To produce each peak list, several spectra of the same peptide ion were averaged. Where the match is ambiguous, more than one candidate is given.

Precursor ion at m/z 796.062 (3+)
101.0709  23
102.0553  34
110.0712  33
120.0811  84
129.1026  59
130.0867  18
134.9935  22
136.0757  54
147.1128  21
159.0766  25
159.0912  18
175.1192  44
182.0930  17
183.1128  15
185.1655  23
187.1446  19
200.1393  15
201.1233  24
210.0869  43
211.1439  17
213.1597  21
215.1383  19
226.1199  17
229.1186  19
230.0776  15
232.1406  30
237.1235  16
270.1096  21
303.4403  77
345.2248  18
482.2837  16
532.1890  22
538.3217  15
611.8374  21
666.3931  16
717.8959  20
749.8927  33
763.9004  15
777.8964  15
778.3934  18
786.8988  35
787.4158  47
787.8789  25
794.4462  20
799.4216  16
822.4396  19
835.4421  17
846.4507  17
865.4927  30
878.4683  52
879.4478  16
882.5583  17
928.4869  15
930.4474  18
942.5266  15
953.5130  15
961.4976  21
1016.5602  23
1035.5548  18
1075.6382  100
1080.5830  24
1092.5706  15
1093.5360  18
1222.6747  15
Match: ASEDEVSAVFEM[Oxidation]PLAQALHLGR (prob. 0.99)
Modified residues: oxidation on M12
Elemental formula: C103H164N28O35S
Monoisotopic mass: 2385.1635 Da
Protein match: Uncharacterized Nudix hydrolase NudL (nudL, P43337)
Residues: 127-148
Protein's organism: Escherichia coli
Order taken from the database: A1-S2, E3-E5, S7-V9, F10-E11, P13-L14, A15-L18
What each peak is:
imm(Q) 101.0709
imm(E) 102.0553
imm(H) 110.0712
imm(F) 120.0811
b2 159.0766
y1 175.1192
y2 232.1406
b3-H2O 270.1096
y3 345.2248
y4 482.2837
b5 532.1890
y10(2+) 538.3217
y11(2+) 611.8374
y13-CH4SO(2+) 717.8959
y13(2+) 749.8927
y8 865.4927
y16(2+) 878.4683
y10 1075.6382
y11 1222.6747

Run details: Species sampled: Escherichia coli. Frag. method: HCD.